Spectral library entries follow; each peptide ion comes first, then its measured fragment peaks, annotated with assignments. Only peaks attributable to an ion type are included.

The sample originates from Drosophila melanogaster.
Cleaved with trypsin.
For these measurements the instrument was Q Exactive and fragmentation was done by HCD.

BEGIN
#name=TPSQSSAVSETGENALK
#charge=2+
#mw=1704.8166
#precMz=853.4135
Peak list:
101.071|35 [immonium Q]
102.055|9 [immonium E]
129.103|68 [y(1)-18]
130.086|22 [y(1)-17]
147.113|45 [y(1)]
171.113|59 [a(2)]
181.097|19 [b(2)-18]
199.108|68 [b(2)]
260.197|24 [y(2)]
268.130|24 [b(3)-18]
295.141|29 [PSQ-18 internal]
313.151|24 [PSQ internal]
396.186|22 [b(4)-18]
400.181|10 [PSQS internal]
414.196|37 [b(4)]
445.276|28 [y(4)]
501.226|9 [b(5)]
631.336|27 [y(6)]
641.288|20 [b(7)-18]
659.301|10 [b(7)]
732.390|34 [y(7)]
948.461|100 [y(9)]
1047.533|44 [y(10)]
1118.566|37 [y(11)]
1205.602|49 [y(12)]
1292.640|57 [y(13)]
END
Confidence in the match: 99%

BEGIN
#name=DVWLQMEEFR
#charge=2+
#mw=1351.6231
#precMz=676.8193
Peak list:
101.071|6 [immonium Q]
102.055|5 [immonium E]
120.081|19 [immonium F]
158.092|3 [y(1)-17]
159.092|100 [immonium W]
175.119|16 [y(1)]
187.108|31 [a(2)]
215.102|10 [b(2)]
242.149|5 [LQ internal]
305.161|3 [y(2)-17]
322.187|13 [y(2)]
401.182|16 [b(3)]
451.231|6 [y(3)]
514.264|3 [b(4)]
580.272|9 [y(4)]
711.312|22 [y(5)]
821.359|8 [y(6)-18]
822.348|12 [y(6)-17]
839.371|38 [y(6)]
952.455|30 [y(7)]
1138.533|12 [y(8)]
END
Confidence in the match: 99%

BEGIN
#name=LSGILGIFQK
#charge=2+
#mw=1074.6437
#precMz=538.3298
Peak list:
101.071|19 [immonium Q]
120.081|100 [immonium F]
129.102|49 [y(1)-18]
130.086|15 [y(1)-17]
143.118|41 [GI-28 internal]
147.113|28 [y(1)]
171.113|16 [GI internal]
173.128|56 [a(2)]
183.113|14 [b(2)-18]
201.123|36 [b(2)]
230.150|6 [a(3)]
233.166|8 [IF-28 internal]
240.134|57 [b(3)-18]
257.160|16 [y(2)-18]
258.144|60 [b(3)]
261.159|7 [IF internal]
275.171|19 [y(2)]
276.134|33 [FQ internal]
284.197|16 [GIL internal]
318.181|8 [GIF internal]
341.218|11 [GILG internal]
343.234|27 [a(4)]
353.217|5 [y(6)^2+]
371.229|12 [b(4)]
422.240|53 [y(3)]
513.339|5 [a(6)]
535.324|8 [y(4)]
541.334|6 [b(6)]
592.345|53 [y(5)]
705.429|53 [y(6)]
875.535|29 [y(8)]
962.566|30 [y(9)]
END
Confidence in the match: 99%